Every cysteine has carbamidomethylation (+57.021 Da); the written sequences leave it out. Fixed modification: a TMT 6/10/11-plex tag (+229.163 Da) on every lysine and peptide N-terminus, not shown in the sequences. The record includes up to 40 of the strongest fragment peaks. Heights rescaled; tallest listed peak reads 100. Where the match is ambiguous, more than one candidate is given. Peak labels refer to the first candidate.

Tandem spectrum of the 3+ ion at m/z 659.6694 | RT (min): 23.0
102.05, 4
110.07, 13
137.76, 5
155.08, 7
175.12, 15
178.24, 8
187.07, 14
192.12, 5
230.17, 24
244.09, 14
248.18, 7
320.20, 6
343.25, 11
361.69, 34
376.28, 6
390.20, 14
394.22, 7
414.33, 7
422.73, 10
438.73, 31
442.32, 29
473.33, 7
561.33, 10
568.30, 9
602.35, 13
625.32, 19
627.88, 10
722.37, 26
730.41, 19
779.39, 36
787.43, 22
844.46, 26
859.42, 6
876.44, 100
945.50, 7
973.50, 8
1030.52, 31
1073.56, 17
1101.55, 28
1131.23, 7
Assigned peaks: 175.12: y1 +R; 568.30: y5; 625.32: y6 +G; 722.37: y7 +P; 361.69: y7(2+); 779.39: y8 +G; 390.20: y8(2+); 876.44: y9 +P; 438.73: y9(2+); 343.25: b1 +L; 442.32: b2 +V; 602.35: b3 +C; 730.41: b4 +Q; 787.43: b5 +G; 844.46: b6 +G; 973.50: b7 +E; 1030.52: b8 +G; 1101.55: b9 +A; 859.42: y9-NH3; 414.33: a2; 945.50: a7; 1073.56: a9; 155.08: int. PG; 187.07: int. GE; 244.09: int. GGE; 102.05: immonium E; 110.07: immonium H; 230.17: cleaved tag
Leading candidate: LVCQGGEGAPGPGAGQHR
Estimated confidence: 99%
Modified residues: only the fixed ones | Molecular formula: C79[13C]4H134N27[15N]O26S | Calculated monoisotopic mass: 1975.9849 Da | Error: +0.7 ppm | Bond coverage: 14 of 17 | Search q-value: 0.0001 | From protein: hypoxia-inducible factor-proline dioxygenase (EGLN1, A0ABI7XJX6) | Protein positions: 56-73 | Measured neutral mass: 1975.986 Da | Residues the ladder does not order: A14-H17

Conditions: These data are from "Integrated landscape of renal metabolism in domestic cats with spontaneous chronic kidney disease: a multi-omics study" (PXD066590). This sample is of Felis catus origin. Proteins were proteolysed with trypsin. Acquired on Orbitrap Fusion Lumos.